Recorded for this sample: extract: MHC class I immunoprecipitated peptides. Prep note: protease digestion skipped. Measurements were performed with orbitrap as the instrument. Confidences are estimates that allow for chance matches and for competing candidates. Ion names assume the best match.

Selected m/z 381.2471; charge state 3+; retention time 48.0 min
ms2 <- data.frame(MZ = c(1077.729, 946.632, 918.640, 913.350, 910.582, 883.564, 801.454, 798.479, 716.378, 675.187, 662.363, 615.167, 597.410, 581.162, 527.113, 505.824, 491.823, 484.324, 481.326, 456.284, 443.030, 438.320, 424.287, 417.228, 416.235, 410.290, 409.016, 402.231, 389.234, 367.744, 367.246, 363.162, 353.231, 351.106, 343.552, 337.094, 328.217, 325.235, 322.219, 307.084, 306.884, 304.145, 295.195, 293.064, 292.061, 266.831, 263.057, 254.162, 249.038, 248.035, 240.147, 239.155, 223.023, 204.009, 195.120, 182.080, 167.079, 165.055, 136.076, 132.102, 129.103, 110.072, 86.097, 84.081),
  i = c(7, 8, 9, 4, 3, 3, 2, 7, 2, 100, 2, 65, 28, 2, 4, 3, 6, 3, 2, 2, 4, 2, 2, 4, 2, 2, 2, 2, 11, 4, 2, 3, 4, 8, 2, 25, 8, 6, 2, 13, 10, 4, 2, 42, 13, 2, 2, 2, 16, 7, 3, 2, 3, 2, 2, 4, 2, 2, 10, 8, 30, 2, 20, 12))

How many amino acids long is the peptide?
It contains 9 residues.

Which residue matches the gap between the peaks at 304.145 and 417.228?
Gap of 113.083 observed, consistent with residue mass 113.084 for leucine or isoleucine (L/I).

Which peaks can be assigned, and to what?
132.102 = y1 | 597.410 = y5 | 304.145 = b2 | 417.228 = b3 | 798.479 = b6 | 456.284 = b7++ | 505.824 = b8++ | 240.147 = b2-CH4SO | 353.231 = b3-CH4SO | 481.326 = b4-CH4SO | 946.632 = b8-CH4SO | 389.234 = a3 | 84.081 = immonium K-NH3 | 86.097 = immonium L/I

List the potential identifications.
1. RM(ox)IKPRIVL	99%

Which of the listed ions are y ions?
y1 and y5.

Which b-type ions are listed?
b2, b3, b6, b7 and b8.